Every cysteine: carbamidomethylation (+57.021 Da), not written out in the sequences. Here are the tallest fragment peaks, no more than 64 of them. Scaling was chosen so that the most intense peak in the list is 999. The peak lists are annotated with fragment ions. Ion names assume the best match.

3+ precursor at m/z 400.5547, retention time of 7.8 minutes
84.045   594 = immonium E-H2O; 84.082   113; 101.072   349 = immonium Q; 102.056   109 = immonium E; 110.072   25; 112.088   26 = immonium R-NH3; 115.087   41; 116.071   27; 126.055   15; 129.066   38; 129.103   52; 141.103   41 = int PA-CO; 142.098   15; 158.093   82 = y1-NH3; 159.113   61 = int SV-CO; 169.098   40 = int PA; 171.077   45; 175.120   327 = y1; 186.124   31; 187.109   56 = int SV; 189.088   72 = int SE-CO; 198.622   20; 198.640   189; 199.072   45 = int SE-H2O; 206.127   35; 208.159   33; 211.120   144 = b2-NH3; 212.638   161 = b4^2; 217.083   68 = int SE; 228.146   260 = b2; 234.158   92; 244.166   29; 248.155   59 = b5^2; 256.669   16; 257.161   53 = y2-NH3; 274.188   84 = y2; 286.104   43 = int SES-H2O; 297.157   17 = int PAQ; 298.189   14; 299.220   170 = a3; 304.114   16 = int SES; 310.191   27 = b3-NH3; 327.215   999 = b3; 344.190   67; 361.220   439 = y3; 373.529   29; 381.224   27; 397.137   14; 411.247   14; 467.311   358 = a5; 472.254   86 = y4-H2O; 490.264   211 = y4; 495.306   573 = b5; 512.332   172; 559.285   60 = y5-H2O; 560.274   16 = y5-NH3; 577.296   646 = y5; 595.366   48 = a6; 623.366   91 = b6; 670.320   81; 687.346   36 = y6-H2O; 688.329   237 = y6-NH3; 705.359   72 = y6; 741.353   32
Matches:
  ARVPAQSESVR - near certain
Modified residues: none
Chemical formula: C49H86N18O17
Calculated mass: 1198.6418 Da
Share of listed intensity explained: 84%
Measured neutral mass: 1198.642 Da
Order not fixed by the main ion series: A1-R2

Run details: Sample from Homo sapiens. Experimental condition: strain: HEK293; material: immunoprecipitated Myc-VASP gel band; genotype: overexpression of Myc-tagged human VASP; treatment: MG-132; dose: 10 µM; time: 1 h; extract: Myc immunoprecipitation. The digest was prepared with trypsin. The measurements used Q Exactive HF as the mass spectrometer and HCD for fragmentation.